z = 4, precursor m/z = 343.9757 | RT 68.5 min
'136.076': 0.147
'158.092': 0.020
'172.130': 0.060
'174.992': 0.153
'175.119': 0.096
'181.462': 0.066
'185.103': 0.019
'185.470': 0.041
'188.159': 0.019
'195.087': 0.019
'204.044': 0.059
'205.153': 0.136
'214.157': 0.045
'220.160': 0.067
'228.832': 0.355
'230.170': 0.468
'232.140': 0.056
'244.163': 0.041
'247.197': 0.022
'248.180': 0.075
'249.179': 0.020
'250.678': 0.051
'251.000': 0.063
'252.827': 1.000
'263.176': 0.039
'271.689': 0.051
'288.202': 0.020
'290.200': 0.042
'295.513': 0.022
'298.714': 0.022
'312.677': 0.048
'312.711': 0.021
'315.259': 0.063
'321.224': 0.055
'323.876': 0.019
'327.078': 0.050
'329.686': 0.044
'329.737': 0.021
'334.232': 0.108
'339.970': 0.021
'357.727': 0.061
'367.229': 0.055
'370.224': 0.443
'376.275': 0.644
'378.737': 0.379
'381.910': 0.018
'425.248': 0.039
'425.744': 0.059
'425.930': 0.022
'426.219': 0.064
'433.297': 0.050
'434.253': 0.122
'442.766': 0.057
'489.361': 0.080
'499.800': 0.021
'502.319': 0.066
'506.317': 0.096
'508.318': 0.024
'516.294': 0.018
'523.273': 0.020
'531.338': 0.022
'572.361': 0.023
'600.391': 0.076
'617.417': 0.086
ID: (+229.16)-RRVDQLK(+229.16) - 90%
Modifications: a TMT 6/10/11-plex tag on the N-terminus and a TMT 6/10/11-plex tag on K7
Molecular formula: C54[13C]8H111N17[15N]2O15
Mass error: +1.5 ppm
Share of listed intensity explained: 57%
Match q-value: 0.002
From protein: Keratin, type II cytoskeletal 1 (KRT1, P04264)
Protein positions: 240-246
Species: Homo sapiens
Precursor neutral mass: 1371.874 Da
Peak identities: b2^3 = 181.462 | whole tag = 230.170 | b4^3 = 252.827 | b2-NH3^2 = 263.176 | b2^2 = 271.689 | b5^3 = 295.513 | b3-NH3^2 = 312.711 | b3^2 = 321.224 | b4-NH3^2 = 370.224 | y1 = 376.275 | b4^2 = 378.737 | b5-NH3^2 = 434.253 | b5^2 = 442.766 | y2 = 489.361 | y3-NH3 = 600.391 | y3 = 617.417

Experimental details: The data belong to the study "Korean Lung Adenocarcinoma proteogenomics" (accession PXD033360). organism=Homo sapiens. Recorded for this sample: material: lung tissue; clinical group: never-smoker lung adenocarcinoma without EGFR or ALK alteration; extract: tryptic peptides, high-pH reversed-phase fraction, global proteome; fraction: 6. The sample was digested using trypsin. MS/MS on Q Exactive, fragmentation by HCD.